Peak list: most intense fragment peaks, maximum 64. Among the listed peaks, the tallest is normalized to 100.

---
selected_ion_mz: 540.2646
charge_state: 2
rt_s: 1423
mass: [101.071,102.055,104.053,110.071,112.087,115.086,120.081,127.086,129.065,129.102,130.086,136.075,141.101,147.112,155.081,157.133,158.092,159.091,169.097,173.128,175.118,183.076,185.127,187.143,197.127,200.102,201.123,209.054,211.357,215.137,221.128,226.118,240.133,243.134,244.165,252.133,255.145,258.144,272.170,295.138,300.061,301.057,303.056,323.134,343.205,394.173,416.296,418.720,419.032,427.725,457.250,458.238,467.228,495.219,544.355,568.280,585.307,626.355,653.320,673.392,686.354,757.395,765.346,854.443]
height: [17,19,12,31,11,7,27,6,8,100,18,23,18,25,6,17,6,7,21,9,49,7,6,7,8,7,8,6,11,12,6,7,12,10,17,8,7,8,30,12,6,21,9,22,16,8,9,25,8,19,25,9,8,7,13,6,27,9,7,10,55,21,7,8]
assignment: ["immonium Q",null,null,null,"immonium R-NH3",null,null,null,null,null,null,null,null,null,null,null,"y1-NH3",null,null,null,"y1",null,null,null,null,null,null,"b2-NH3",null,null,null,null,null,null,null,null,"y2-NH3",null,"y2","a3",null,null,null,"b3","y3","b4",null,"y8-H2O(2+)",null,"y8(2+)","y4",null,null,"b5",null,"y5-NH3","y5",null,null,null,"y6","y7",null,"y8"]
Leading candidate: (-17.03)-QNPATQNAPR (99%)
Precursor error: -0.9 ppm
Intensity explained: 39%
Bonds covered: 8 of 9
Precursor neutral mass: 1078.515 Da

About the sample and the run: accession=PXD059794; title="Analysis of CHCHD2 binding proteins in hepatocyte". Sampled organism(s): Mus musculus. Sample details: material: primary hepatocytes; genotype: overexpression of human CHCHD2 (adenovirus); extract: co-immunoprecipitation eluate. The proteins underwent trypsin digestion. Mass spectrometer used: Q Exactive HF.